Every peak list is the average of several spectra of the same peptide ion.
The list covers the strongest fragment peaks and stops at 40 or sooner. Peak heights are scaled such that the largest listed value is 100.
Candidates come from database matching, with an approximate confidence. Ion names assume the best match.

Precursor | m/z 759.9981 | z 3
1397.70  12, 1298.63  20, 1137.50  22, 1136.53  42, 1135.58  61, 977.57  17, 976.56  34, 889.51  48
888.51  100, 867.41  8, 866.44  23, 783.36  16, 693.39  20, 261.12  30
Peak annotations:
888.51 y7
1135.58 y9 +C[Carbamidomethyl]S
1298.63 y10 +Y
693.39 b6-H2O
866.44 b8-NH3
867.41 b8-NH3 isotope
889.51 y7 isotope
1136.53 y9 isotope
Candidates, best first:
- HQC[Carbamidomethyl]SPTATPYC[Carbamidomethyl]SPQC[Carbamidomethyl]QSLR, probability 60%

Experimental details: Source organism: Zea mays. The fragments were produced by HCD. Fragments were measured at unit resolution, so match them within 0.5 m/z.